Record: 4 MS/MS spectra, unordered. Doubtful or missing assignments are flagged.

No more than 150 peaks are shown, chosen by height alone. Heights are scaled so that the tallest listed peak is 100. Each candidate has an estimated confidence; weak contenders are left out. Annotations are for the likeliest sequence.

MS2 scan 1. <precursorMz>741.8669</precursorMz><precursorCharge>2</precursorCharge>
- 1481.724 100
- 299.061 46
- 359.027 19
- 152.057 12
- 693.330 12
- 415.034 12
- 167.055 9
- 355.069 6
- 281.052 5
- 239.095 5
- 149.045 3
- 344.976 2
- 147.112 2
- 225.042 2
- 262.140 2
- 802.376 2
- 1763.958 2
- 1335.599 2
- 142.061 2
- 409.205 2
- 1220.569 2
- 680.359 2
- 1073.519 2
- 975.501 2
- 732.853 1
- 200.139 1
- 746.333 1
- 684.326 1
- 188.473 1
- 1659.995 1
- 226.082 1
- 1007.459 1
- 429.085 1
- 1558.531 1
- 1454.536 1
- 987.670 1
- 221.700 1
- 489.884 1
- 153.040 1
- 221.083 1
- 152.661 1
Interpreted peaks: y1 at 147.11; y2 at 262.14; y3 at 409.21; y6 at 680.36; b8 at 802.38; b11 at 1073.52; b12 at 1220.57; b13 at 1335.60; precursor-NH3^2+ at 732.85; precursor at 1481.72
Top hit: RGTTSSPDTGIFDK selected as M+1
Probability: 85%
Other possibilities: none close

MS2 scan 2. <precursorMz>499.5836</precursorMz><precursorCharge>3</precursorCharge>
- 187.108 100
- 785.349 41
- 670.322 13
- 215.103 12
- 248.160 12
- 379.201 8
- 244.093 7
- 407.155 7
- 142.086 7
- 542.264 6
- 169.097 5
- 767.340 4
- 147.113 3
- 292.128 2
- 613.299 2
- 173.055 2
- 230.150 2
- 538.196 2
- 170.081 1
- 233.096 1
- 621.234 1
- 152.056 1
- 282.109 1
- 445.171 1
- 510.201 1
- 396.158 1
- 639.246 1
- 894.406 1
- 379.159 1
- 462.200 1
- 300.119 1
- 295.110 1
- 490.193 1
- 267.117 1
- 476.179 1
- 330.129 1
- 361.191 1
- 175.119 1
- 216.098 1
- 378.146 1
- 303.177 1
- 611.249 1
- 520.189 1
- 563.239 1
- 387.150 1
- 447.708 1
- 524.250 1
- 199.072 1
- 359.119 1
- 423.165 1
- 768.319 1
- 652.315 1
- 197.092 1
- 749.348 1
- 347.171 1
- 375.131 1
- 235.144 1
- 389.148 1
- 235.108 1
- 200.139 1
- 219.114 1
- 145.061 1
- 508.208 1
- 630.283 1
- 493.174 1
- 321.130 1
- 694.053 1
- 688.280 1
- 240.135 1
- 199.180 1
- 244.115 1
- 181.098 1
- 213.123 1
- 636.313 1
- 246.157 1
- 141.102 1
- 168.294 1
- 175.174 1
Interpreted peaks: none made
Top hit: no confident match

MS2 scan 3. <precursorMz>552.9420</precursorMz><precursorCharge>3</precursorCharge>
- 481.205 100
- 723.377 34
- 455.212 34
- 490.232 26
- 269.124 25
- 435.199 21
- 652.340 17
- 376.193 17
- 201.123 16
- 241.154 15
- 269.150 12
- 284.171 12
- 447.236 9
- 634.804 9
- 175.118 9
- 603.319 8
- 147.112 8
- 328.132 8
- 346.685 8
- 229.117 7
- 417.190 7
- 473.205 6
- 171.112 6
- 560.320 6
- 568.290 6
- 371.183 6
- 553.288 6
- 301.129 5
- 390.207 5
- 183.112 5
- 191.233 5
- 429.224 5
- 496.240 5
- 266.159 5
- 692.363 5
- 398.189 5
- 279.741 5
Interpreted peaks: y1 at 147.11; y2 at 284.17; y3 at 447.24; y4 at 560.32; b2 at 269.15; b3 at 398.19; b4 at 455.21; b5 at 568.29; y2-H2O at 266.16; y3-H2O at 429.22; a2 at 241.15
Top hit: [Delta:H(2)C(2)]-IEEGIDEGEVLYHK
Probability: 90%
Other possibilities: none close

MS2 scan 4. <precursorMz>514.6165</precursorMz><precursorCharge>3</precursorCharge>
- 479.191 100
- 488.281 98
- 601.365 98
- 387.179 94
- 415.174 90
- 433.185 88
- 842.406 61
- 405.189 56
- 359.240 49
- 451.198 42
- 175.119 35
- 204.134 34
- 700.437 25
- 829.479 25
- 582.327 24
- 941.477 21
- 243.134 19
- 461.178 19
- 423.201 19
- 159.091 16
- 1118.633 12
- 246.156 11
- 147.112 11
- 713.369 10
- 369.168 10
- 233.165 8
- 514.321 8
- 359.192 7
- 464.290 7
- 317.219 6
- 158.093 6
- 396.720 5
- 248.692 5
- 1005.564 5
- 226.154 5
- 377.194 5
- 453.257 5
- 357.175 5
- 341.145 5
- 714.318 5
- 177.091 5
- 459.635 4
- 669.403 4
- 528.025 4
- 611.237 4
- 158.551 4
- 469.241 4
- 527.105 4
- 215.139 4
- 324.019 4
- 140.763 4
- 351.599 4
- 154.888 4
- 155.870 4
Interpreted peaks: y1 at 175.12; y2 at 246.16; y3 at 359.24; y4 at 488.28; y5 at 601.37; y6 at 700.44; y7 at 829.48; b2 at 226.15; b4 at 469.24; b5 at 582.33; b6 at 713.37; b7 at 842.41; b8 at 941.48; y1-NH3 at 158.09; int PN[Deamidated]Q at 341.15; int N[Deamidated]QL at 357.18
Top hit: KPN[Deamidated]QLMEVLELAR
Probability: 65%
Other possibilities: KPNQ[Deamidated]LMEVLELAR, 30%
These differ only in where the modification sits.

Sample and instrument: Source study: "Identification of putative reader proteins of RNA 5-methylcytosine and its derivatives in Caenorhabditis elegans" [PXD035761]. The sample was sourced from Caenorhabditis elegans. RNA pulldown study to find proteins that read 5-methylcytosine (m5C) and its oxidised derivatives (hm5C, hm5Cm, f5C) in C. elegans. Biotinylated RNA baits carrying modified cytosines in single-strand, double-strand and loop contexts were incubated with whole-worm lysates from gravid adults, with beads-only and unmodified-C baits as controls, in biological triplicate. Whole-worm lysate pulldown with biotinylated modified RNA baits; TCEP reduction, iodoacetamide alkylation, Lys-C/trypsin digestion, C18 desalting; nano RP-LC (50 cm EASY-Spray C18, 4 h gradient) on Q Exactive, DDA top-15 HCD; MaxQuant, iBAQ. Protein cleavage by trypsin. MS/MS acquired on Q Exactive. Fragment peaks have been charge-reduced to 1+ wherever their charge could be determined.